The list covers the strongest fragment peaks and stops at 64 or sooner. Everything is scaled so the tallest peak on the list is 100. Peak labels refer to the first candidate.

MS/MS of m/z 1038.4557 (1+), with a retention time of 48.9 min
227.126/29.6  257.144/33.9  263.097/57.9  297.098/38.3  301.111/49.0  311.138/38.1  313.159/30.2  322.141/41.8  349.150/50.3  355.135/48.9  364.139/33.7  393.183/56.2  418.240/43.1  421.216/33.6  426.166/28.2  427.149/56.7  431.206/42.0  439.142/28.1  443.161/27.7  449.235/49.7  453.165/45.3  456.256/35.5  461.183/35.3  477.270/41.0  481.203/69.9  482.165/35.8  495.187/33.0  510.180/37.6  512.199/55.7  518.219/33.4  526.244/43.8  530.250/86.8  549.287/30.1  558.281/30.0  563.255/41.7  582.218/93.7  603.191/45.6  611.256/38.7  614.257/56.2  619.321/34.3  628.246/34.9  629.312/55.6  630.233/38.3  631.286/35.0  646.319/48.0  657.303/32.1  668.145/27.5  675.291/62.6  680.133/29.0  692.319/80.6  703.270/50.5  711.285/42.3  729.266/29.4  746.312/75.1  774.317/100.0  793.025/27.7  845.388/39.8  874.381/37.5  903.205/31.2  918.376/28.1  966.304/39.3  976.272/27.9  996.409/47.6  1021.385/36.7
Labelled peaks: b2 +DF = 263.097, b3 +Y = 426.166, b6 +YGG = 703.270, b7 +A = 774.317, b5-H2O = 628.246, a7 = 746.312
Likeliest peptide: DFYYGGAVF (confidence 90%)
Elemental formula: C52H63N9O14; Theoretical neutral mass: 1037.4494 Da; Mass error: -1.0 ppm; Matched intensity: 12%; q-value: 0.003; Source protein: Globoside alpha-1,3-N-acetylgalactosaminyltransferase 1 (GBGT1, Q8N5D6); Protein positions: 257-265; Observed mass: 1037.448 Da; Residues the ladder does not order: D1-F2, Y4-G6, V8-F9

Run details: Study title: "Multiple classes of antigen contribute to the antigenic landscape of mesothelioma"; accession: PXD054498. Origin (species): Homo sapiens. The spectra come from peptides that were not subjected to protease digestion. Spectrometer: Bruker Daltonics timsTOF series.